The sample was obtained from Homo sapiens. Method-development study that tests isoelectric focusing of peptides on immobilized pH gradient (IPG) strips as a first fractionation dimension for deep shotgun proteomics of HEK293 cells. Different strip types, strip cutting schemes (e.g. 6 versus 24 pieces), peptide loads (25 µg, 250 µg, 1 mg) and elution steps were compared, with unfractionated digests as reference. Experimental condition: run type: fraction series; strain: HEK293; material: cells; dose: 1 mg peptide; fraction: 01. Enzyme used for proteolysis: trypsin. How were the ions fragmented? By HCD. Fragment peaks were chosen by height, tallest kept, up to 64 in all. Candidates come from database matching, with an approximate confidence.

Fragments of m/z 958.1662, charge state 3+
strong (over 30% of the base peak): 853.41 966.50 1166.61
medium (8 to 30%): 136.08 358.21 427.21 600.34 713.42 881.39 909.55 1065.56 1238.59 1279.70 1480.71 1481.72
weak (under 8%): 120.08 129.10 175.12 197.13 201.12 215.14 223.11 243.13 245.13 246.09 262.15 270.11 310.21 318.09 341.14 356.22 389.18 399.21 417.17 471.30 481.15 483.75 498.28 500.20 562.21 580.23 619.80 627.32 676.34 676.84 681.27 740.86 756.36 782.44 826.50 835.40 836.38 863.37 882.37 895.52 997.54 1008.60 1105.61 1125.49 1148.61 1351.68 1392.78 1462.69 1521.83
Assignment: YSN[Deamidated]DVTSLPFLLEILTVLPEEVHSR 99%
Modified residues: deamidation on N3
Chemical formula: C131H206N30O42
Monoisotopic mass: 2871.4906 Da
Protein: Transportin-3 (TNPO3, Q9Y5L0)
Taxon: Homo sapiens
Observed mass: 2871.477 Da
Order taken from the database: Y1-D4, S7-L8, P9-F10
Peak assignments: 120.08 imm. F; 136.08 imm. Y; 175.12 y1; 197.13 internal LT-H2O; 201.12 internal VT; 215.14 internal LT; 223.11 a2; 243.13 internal LE; 245.13 internal PF; 262.15 y2; 310.21 internal VLP; 318.09 internal SN[Deamidated]D; 356.22 internal LLE; 358.21 internal LPF; 399.21 y3; 427.21 y7^2; 471.30 internal LPFL; 481.15 b4; 483.75 y8^2; 498.28 y4; 562.21 b5-H2O; 580.23 b5; 600.34 internal PFLLE; 627.32 y5; 681.27 b6; 713.42 internal PFLLEI; 756.36 y6; 835.40 y7-H2O; 836.38 y7-NH3; 853.41 y7; 863.37 b8-H2O; 881.39 b8; 966.50 y8; 1065.56 y9; 1125.49 b10; 1148.61 y10-H2O; 1166.61 y10; 1238.59 b11; 1279.70 y11; 1351.68 b12; 1392.78 y12; 1462.69 b13-H2O; 1480.71 b13; 1481.72 b13 iso1; 1521.83 y13